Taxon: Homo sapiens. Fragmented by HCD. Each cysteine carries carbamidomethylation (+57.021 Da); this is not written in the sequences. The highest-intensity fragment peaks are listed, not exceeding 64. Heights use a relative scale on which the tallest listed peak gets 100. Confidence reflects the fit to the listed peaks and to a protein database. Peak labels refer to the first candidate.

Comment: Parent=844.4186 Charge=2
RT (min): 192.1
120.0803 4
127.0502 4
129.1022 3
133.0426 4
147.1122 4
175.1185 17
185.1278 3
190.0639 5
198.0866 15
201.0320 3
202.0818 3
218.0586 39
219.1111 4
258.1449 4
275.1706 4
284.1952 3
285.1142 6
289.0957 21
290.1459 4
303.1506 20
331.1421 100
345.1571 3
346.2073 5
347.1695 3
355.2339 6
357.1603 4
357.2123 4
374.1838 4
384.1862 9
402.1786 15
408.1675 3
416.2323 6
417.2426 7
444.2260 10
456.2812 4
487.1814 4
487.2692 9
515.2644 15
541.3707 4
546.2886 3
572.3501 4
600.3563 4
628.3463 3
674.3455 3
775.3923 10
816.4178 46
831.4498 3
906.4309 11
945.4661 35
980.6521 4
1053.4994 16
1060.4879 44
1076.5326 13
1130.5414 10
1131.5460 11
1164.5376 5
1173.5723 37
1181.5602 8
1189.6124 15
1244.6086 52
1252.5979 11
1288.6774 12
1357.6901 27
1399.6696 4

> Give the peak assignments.
mz,ion
175.1185,y1 +R
290.1459,y2 +D
816.4178,y7
945.4661,y8 +E
1060.4879,y9 +D
1173.5723,y10 +L
1244.6086,y11 +A
1357.6901,y12 +I
218.0586,b2 +CG
331.1421,b3 +I
444.2260,b4 +I
515.2644,b5 +A
628.3463,b6 +L
133.0426,a1
190.0639,a2
303.1506,a3
416.2323,a4
487.2692,a5
600.3563,a6
185.1278,int IA
284.1952,int GII
355.2339,int GIIA

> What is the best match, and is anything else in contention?
CGIIALDEPTTNLDR 0.99

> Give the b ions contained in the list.
b2, b3, b4, b5 and b6.

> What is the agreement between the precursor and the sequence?
By calculation the m/z is 844.4196, which means an error of -1.2 ppm.

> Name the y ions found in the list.
y1, y2, y7, y8, y9, y10, y11 and y12.